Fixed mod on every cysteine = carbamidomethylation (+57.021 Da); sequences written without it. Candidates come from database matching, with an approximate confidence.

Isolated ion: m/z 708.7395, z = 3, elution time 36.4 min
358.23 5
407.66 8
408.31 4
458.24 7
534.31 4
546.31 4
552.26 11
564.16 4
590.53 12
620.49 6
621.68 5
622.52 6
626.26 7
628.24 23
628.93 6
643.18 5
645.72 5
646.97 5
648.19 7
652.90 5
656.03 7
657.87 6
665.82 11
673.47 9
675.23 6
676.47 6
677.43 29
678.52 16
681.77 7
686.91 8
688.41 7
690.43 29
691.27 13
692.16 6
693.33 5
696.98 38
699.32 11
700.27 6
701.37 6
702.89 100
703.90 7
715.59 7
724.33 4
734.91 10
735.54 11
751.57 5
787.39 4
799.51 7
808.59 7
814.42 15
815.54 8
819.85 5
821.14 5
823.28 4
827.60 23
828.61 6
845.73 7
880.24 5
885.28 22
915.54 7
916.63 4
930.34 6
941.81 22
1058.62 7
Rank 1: ELIDGKLILTLTHGSAVSTR (99%)
PTMs: none
Mass error: +0.8 ppm
Bonds covered: 9 of 19
Organism: Equus caballus
Measured neutral mass: 2123.197 Da
Order not shown by the fragments: G5-K6, L7-L11, S15-R20
Explained peaks: 620.49 -> y6, 677.43 -> y7, 814.42 -> y8, 915.54 -> y9, 734.91 -> y14++, 827.60 -> y16++, 552.26 -> y16+++, 885.28 -> y17++, 590.53 -> y17+++, 941.81 -> y18++, 628.24 -> y18+++, 665.82 -> y19+++, 656.03 -> b12++, 702.89 -> precursor-H2O+++, 815.54 -> y8 isotope, 916.63 -> y9 isotope

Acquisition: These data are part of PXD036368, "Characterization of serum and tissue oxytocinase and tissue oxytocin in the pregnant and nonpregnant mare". The sample was obtained from Equus caballus. The digestion used trypsin. Acquisition instrument: Orbitrap Fusion. Expect fragment mass errors of up to 0.5 m/z.